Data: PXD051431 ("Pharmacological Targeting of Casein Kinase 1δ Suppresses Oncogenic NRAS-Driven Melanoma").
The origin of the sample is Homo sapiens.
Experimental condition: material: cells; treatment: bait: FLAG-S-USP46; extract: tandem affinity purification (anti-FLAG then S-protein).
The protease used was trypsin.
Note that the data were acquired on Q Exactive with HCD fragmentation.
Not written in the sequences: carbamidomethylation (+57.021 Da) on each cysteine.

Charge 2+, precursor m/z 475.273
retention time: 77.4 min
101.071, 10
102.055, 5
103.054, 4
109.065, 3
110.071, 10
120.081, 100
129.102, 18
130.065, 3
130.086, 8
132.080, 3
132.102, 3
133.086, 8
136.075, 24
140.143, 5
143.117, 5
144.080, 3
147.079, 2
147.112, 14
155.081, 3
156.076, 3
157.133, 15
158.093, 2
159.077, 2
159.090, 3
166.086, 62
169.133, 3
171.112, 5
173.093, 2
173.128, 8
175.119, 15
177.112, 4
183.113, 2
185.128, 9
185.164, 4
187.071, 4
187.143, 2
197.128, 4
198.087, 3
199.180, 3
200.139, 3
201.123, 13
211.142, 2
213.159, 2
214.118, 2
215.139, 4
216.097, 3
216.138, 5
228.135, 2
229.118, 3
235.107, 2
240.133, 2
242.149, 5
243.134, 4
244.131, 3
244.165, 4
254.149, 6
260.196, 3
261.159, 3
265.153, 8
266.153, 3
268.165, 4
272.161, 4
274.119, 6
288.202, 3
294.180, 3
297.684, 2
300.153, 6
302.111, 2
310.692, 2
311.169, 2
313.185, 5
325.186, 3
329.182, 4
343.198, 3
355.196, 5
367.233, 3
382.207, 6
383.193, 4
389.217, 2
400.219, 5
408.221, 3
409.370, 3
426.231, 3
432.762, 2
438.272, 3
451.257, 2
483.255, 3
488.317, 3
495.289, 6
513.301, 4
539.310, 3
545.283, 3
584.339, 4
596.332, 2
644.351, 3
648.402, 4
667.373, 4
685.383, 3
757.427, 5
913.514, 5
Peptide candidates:
1. ALQSLATVF | confident
Modified residues: none
Formula: C44H72N10O13
Monoisotopic mass: 948.5280 Da
Bonds covered: 7 of 8
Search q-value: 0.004
From protein: Sorting nexin-9 (SNX9, Q9Y5X1)
Location: 441-449
Observed mass: 948.531 Da
Peptide ends: one end was not made by the enzyme
Fragment matches: 101.071 Imm-Q, 120.081 Imm-F, 157.133 a2, 166.086 y1, 185.128 b2, 254.149 internal SLA-18, 265.153 y2, 272.161 internal SLA, 311.169 internal LQS-18, 313.185 b3, 329.182 internal LQS, 382.207 b4-18, 383.193 b4-17, 400.219 b4, 495.289 b5-18, 513.301 b5, 584.339 b6, 667.373 b7-18, 685.383 b7